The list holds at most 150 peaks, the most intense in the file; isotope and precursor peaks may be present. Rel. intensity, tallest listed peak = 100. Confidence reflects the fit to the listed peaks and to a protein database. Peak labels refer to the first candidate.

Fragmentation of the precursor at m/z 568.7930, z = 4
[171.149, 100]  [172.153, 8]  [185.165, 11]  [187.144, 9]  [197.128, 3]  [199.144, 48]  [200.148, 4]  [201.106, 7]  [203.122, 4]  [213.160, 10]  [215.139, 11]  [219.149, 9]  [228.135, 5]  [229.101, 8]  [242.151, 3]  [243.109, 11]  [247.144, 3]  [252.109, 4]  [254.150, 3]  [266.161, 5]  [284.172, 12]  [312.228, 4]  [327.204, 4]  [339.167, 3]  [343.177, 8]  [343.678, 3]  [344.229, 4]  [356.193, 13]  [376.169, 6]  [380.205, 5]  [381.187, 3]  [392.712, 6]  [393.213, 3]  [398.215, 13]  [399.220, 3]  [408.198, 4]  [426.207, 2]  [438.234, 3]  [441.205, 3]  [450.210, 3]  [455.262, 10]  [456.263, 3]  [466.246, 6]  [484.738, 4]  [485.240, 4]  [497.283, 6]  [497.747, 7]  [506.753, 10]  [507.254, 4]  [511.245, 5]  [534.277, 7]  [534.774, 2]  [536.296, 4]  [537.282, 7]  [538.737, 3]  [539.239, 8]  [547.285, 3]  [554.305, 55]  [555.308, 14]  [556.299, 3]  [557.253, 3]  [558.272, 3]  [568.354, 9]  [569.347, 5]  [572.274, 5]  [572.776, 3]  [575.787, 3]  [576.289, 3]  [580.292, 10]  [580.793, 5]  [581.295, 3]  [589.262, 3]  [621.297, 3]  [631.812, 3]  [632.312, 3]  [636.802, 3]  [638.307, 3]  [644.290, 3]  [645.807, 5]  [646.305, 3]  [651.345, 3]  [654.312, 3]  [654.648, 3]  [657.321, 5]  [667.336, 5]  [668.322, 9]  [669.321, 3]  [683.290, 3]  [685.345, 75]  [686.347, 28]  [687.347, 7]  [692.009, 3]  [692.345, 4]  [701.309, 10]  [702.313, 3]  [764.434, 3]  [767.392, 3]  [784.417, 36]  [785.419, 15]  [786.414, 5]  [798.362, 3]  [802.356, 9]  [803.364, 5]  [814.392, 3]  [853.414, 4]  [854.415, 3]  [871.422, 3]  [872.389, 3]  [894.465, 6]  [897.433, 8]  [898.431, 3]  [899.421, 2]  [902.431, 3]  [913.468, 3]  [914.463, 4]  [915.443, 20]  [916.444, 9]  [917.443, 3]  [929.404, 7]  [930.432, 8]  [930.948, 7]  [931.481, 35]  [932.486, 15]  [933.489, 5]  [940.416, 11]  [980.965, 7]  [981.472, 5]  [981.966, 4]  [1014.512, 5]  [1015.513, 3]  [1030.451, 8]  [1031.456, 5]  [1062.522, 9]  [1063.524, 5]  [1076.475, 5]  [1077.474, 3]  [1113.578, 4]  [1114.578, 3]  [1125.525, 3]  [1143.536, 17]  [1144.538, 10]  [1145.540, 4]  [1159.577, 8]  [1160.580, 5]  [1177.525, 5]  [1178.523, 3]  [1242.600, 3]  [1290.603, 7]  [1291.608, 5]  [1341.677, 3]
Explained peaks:
- y2 +HK, 284.172
- y3 +N, 398.215
- y4 +V, 497.283
- y5 +G, 554.305
- y6 +M, 685.345
- y6++, 343.177
- y7 +V, 784.417
- y7++, 392.712
- y8 +F, 931.481
- y8++, 466.246
- y9 +M, 1062.522
- y10 +P, 1159.577
- y10++, 580.292
- y18++, 980.965
- y18+++, 654.312
- y19+++ +L, 692.009
- b2 +VV, 199.144
- b3 +L, 312.228
- b11, 1113.578
- b13 +PM, 1341.677
- y2-H2O, 266.161
- y3-H2O, 380.205
- y3-NH3, 381.187
- y5-NH3, 537.282
- y6-NH3, 668.322
- y7-NH3, 767.392
- y8-NH3, 914.463
- a2, 171.149
- internal VL-CO, 185.165
- internal LT-CO, 187.144
- internal LT-H2O, 197.128
- internal PM-CO, 201.106
- internal VL, 213.160
- internal LT, 215.139
- internal FV-CO, 219.149
- internal PM, 229.101
- internal FV, 247.144
- internal NH, 252.109
- internal PMF, 376.169
- internal GVNH, 408.198
- internal PSKDDT, 644.290
- a2 isotope, 172.153
- b2 isotope, 200.148
- y6++ isotope, 343.678
- y7++ isotope, 393.213
- y3 isotope, 399.220
- y5 isotope, 555.308
- y10++ isotope, 580.793
- y10++ 2nd isotope, 581.295
- y18+++ isotope, 654.648
- y6-NH3 isotope, 669.321
- y6 isotope, 686.347
- y6 2nd isotope, 687.347
- y19+++ isotope, 692.345
- y7 isotope, 785.419
- y7 2nd isotope, 786.414
- y8 isotope, 932.486
- y8 2nd isotope, 933.489
- y18++ isotope, 981.472
- y18++ 2nd isotope, 981.966
- y9 isotope, 1063.524
- b11 isotope, 1114.578
- y10 isotope, 1160.580
Match: VVLTGPSKDDTPMFVMGVNHK, confident, 99%
Chemical formula: C100H162N26O30S2 | Calculated mass: 2271.1392 Da | Share of listed intensity explained: 63% | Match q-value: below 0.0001 | Source protein: Glyceraldehyde-3-phosphate dehydrogenase (gapA, A0A6L9JG18)

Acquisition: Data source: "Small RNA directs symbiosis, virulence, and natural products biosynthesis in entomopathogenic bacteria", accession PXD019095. Sample: Photorhabdus laumondii. The digesting enzyme was trypsin. Instrument of acquisition: Q Exactive.